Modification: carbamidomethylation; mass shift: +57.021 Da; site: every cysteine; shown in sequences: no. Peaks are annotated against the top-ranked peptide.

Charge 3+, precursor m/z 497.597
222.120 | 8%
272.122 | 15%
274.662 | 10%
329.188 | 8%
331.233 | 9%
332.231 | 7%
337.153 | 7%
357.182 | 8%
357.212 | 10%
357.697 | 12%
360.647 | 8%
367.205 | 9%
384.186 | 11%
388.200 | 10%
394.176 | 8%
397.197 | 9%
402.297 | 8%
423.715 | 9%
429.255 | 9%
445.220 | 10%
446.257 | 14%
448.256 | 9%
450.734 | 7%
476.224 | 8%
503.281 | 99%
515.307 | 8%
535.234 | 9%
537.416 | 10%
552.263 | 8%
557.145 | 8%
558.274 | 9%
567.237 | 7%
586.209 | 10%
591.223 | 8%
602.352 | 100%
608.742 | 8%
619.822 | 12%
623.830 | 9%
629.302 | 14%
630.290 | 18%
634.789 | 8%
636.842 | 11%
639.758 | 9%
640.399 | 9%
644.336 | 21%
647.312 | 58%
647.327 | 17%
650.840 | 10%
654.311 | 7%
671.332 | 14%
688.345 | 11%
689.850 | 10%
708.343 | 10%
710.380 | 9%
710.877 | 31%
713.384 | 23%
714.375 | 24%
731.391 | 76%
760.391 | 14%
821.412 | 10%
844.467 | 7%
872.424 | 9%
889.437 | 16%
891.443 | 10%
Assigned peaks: 272.122 = int VGD | 331.233 = y3+ | 445.220 = b8++ | 446.257 = y4+ | 503.281 = y5+ | 602.352 = y6+ | 629.302 = b6-H2O+ | 630.290 = b6-NH3+ | 636.842 = y12++ | 647.312 = b6+ | 710.380 = y13++ | 713.384 = y7-H2O+ | 714.375 = y7-NH3+ | 731.391 = y7+ | 760.391 = b7+ | 844.467 = y8+ | 872.424 = b8-NH3+ | 889.437 = b8+
Top hit: AFKENGIEVGDIAK (very high)
PTMs: none
Elemental formula: C66H107N17O22
Theoretical neutral mass: 1489.7777 Da
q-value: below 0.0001
Protein: Glycine dehydrogenase (decarboxylating) (gcvP, A5FMT0)
Organism: Flavobacterium johnsoniae
Neutral mass: 1489.769 Da
Residues whose order the peaks leave open: K3-G6, I12-K14

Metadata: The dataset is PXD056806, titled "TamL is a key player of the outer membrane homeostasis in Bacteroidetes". The sample material stems from Flavobacterium johnsoniae. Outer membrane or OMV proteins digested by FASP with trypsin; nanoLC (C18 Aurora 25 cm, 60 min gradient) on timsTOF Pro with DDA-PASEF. Recorded for this sample: medium: CYE medium. The digesting enzyme was trypsin. Instrument = timsTOF Pro.